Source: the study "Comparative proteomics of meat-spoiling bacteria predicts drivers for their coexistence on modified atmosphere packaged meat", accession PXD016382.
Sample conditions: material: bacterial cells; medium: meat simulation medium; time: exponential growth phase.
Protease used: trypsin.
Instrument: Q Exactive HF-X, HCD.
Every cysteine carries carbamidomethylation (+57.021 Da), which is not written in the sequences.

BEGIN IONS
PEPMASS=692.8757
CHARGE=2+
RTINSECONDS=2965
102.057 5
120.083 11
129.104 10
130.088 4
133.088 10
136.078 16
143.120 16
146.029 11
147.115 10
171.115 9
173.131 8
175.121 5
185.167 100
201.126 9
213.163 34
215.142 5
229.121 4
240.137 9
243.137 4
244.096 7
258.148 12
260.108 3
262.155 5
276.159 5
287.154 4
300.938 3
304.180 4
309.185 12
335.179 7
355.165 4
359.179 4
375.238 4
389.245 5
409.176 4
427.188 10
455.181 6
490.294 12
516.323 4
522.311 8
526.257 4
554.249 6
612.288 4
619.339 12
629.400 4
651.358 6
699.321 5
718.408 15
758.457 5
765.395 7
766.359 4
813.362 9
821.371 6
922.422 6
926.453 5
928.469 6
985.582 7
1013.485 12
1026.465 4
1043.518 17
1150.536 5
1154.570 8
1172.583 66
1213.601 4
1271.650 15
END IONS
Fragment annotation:
147.115	y1 +K
276.159	y2 +E
389.245	y3 +L
490.294	y4 +T
619.339	y5 +E
718.408	y6 +V
1172.583	y10
1271.650	y11 +V
213.163	b2 +IV
554.249	b5 +EN[-17.0265]D
129.104	y1-H2O
130.088	y1-NH3
258.148	y2-H2O
1154.570	y10-H2O
185.167	a2
526.257	a5
201.126	int. VE-CO
215.142	int. TL
229.121	int. VE
243.137	int. LE
455.181	int. EN[-17.0265]DI
102.057	imm(E)
Best match: IVEN[-17.0265]DIVETLEK
Confidence in the match: medium, 70%
Next best: -